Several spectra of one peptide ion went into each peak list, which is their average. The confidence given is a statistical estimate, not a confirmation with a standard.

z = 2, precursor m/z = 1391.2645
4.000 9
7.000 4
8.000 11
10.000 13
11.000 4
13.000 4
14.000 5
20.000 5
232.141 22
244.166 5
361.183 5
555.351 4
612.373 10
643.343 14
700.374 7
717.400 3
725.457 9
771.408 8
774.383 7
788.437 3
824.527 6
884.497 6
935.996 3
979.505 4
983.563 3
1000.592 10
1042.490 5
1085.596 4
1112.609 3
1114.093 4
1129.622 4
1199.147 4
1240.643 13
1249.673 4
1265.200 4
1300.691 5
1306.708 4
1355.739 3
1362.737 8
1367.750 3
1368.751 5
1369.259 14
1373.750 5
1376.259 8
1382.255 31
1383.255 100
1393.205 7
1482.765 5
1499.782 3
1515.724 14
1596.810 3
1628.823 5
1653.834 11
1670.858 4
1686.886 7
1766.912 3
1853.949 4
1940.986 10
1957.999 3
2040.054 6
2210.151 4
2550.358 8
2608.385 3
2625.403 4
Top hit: AVITGLGIVSSIGNNQQEVLASLREGR - 99%
Molecular formula: C118H205N37O40 | Backbone bonds with an ion: 16 of 26 | Protein: 3-oxoacyl-[acyl-carrier-protein] synthase 1 (fabB, P0A953) | Stretches of unproven order: V2-I3, G5-L6, S11-I12, G13-N14, N15-Q17, V19-L20, S22-R24, G26-R27
Ion assignments: y2 (232.141) | y3 (361.183) | y6 (717.400) | y7 (788.437) | y9 (1000.592) | y10 (1129.622) | y13 (1499.782) | y15 (1670.858) | y17++ (935.996) | y18 (1957.999) | y18++ (979.505) | y21++ (1114.093) | y23++ (1199.147) | y24++ (1249.673) | y26++ (1355.739) | b6 (555.351) | b7 (612.373) | b8 (725.457) | b9 (824.527) | y6-NH3 (700.374) | y7-NH3 (771.408) | y8-NH3 (884.497) | y9-NH3 (983.563) | y10-NH3 (1112.609) | y12-H2O (1367.750) | y13-NH3 (1482.765) | y14-NH3 (1596.810) | y15-NH3 (1653.834) | y16-NH3 (1766.912) | y17-NH3 (1853.949) | y18-NH3 (1940.986) | y19-NH3 (2040.054) | y21-NH3 (2210.151) | prec-H2O++ (1382.255) | y12-H2O isotope (1368.751)

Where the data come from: Material from Escherichia coli was analysed. Fragmentation technique: HCD.